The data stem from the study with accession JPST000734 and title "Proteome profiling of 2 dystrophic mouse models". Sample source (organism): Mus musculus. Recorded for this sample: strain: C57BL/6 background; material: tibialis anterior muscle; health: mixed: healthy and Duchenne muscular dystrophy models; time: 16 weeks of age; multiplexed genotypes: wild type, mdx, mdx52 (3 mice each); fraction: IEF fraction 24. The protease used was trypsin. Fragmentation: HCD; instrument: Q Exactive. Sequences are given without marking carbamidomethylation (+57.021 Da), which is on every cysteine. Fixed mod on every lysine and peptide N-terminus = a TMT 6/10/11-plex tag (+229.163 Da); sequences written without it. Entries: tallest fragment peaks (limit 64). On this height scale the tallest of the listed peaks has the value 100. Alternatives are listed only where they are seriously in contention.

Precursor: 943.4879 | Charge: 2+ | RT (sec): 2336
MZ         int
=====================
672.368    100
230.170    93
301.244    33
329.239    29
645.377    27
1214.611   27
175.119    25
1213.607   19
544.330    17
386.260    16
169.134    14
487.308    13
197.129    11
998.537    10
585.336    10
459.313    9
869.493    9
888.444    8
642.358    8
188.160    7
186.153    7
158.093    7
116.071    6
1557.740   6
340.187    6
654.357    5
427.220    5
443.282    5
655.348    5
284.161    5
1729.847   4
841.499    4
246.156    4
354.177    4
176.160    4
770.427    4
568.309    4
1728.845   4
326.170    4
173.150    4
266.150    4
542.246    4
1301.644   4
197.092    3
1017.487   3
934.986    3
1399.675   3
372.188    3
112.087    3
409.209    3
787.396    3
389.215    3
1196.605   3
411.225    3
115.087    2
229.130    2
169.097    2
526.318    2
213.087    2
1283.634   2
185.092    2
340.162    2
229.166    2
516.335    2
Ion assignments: 672.37 = y6, 230.17 = cleaved tag, 301.24 = a1, 329.24 = b1, 1214.61 = b10, 175.12 = y1, 1213.61 = y11, 544.33 = b4, 386.26 = b2, 169.13 = int PV-CO, 487.31 = b3, 197.13 = int PV, 998.54 = b8, 585.34 = y5, 459.31 = a3, 869.49 = b7, 888.44 = y8, 158.09 = y1-NH3, 1557.74 = y15, 340.19 = int PVE(me), 654.36 = y6-H2O, 427.22 = int PVET, 284.16 = int SPV, 841.50 = a7, 246.16 = y2, 770.43 = b6, 568.31 = y5-NH3, 326.17 = int EPV, 266.15 = int SPV-H2O, 542.25 = int PVETD, 1301.64 = b11, 1017.49 = y9, 1399.68 = y13, 372.19 = y3-NH3, 112.09 = R-NH3 immonium, 787.40 = y7, 389.22 = y3, 1196.61 = b10-H2O, 411.23 = int PVE(me)A, 229.13 = y2-NH3, 526.32 = b4-H2O, 1283.63 = b11-H2O, 185.09 = int SP, 516.34 = a4
Candidate peptides:
1. VGTGEPVETDSPVE(me)AR (0.90)
Formula: C77[13C]4H133N20[15N]O30; Calculated monoisotopic mass: 1884.9632 Da; Error: -1.0 ppm; Bonds covered: 14 of 15; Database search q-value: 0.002; Protein match: Titin (Ttn, A2ASS6); Residues: 14959-14974; Protein's organism: Mus musculus; Observed mass: 1884.961 Da; Order taken from the database: P12-V13